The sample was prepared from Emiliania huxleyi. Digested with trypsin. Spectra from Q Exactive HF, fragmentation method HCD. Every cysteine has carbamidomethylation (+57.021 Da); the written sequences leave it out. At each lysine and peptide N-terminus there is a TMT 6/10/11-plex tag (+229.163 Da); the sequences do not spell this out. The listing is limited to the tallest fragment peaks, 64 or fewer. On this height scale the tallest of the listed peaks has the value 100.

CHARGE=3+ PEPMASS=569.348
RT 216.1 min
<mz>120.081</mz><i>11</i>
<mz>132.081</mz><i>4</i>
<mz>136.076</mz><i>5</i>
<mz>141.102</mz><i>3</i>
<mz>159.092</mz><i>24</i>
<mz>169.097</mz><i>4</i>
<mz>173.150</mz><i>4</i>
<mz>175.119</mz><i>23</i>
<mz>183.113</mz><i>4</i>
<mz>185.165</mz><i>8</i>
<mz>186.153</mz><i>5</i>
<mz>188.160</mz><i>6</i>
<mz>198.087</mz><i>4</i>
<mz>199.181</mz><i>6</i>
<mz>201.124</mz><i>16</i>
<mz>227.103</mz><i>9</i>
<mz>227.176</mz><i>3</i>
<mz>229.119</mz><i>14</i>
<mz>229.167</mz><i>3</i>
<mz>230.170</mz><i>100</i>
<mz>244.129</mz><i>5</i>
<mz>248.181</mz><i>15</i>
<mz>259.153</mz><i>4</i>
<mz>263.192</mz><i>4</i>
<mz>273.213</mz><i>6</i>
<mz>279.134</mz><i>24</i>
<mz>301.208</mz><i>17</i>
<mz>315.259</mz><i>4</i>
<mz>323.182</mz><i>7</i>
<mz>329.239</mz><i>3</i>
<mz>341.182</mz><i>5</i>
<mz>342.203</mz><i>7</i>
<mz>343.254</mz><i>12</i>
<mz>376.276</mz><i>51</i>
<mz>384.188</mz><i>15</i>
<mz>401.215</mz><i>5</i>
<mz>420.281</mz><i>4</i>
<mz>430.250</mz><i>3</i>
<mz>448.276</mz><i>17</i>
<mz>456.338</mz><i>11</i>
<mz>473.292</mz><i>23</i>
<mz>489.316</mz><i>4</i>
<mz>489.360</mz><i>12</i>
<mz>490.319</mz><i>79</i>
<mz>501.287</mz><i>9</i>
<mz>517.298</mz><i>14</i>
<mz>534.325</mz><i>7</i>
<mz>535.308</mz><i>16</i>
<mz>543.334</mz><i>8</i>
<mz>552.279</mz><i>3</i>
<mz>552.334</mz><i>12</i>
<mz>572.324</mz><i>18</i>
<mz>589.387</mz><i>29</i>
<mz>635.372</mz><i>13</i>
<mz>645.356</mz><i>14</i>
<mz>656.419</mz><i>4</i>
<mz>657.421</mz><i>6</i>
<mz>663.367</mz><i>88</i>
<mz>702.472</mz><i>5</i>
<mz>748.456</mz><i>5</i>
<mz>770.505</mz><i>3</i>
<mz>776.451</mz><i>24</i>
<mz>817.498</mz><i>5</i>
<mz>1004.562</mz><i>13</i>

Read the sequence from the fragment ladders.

The precursor appears at m/z 569.348 with charge 3+; its neutral mass is 1705.022 Da.

Starting from water plus a proton (19.018), the y series reads from the C-terminus:
y1 376.276: +357.258 = K(+229.16)
y2 490.319: +114.043 = N
y3 589.387: +99.068 = V
y4 702.472: +113.085 = L/I
y5 817.498: +115.026 = D
Delta (MH+ - last y): 888.53 = a stretch that the mass alone does not identify

From a start of one proton (1.007), the b ions read from the N-terminal end:
b1 301.208: +300.201 = A with the terminal +229.16
b2 448.276: +147.068 = F
b3 535.308: +87.032 = S
b4 663.367: +128.059 = Q
b5 776.451: +113.084 = L/I
b7 1004.562: +228.111 = a gap (could be D + L/I, or E + V, or M + P, in either order)

Between the cleavages of b 776.451 and y 817.498, by the precursor mass: 113.09 = L/I

Peptide: AFSQIIDLVNK | calculated mass: 1705.018 Da. The ladders do not distinguish L from I.

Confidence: 99%
Peak labels:
m/z 230.170: cleaved tag
m/z 663.367: b4
m/z 490.319: y2
m/z 376.276: y1
m/z 589.387: y3
m/z 776.451: b5
m/z 473.292: y2-NH3
m/z 448.276: b2
m/z 301.208: b1
m/z 535.308: b3
m/z 201.124: int(ID-CO)
m/z 645.356: b4-H2O
m/z 229.119: int(ID)
m/z 517.298: b3-H2O
m/z 635.372: a4
m/z 1004.562: b7
m/z 120.081: F immonium
m/z 342.203: int(IID)
m/z 273.213: a1
m/z 199.181: int(II-CO)
m/z 702.472: y4
m/z 748.456: a5
m/z 817.498: y5
m/z 420.281: a2
m/z 227.176: int(II)